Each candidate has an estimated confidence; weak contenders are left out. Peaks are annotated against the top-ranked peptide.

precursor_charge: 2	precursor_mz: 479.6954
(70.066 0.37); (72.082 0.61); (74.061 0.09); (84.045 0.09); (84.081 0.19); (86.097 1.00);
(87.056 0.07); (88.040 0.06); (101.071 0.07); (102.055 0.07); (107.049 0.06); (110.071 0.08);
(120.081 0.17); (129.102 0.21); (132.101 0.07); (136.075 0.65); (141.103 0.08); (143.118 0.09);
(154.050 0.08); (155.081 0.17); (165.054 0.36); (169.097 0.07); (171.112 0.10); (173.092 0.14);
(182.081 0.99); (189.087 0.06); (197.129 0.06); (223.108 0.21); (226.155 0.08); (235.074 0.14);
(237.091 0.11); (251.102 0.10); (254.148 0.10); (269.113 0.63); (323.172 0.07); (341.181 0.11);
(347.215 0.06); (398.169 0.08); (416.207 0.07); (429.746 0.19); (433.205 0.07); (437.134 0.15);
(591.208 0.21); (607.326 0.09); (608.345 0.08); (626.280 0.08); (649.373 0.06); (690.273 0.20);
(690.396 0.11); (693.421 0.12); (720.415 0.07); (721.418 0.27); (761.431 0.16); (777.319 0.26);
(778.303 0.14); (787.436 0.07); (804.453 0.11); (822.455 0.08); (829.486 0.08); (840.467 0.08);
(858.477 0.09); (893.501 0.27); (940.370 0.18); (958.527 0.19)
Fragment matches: 70.07 = Imm-P | 72.08 = Imm-V | 88.04 = Imm-D | 136.08 = Imm-Y | 182.08 = y1 | 235.07 = b2 | 251.10 = y2-H2O | 254.15 = int. PGV | 269.11 = y2 | 341.18 = int. PGVS | 437.13 = b4 | 591.21 = b6 | 626.28 = b7-CH4SO | 690.27 = b7
Possible identities: {"SM(+15.99)SDPGVSY": "99%"}
Modified residues: oxidation on M2; Molecular formula: C39H59N9O17S; Precursor mass error: +1.3 ppm; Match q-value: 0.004; Residues whose order the peaks leave open: S1-M2, S3-D4, P5-G6

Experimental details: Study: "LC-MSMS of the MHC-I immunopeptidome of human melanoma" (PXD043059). The sample analysed here came from Homo sapiens. The sample: extract: MHC class I immunoprecipitated peptides. No protease digestion was performed before the peptides were measured. These spectra were measured on orbitrap.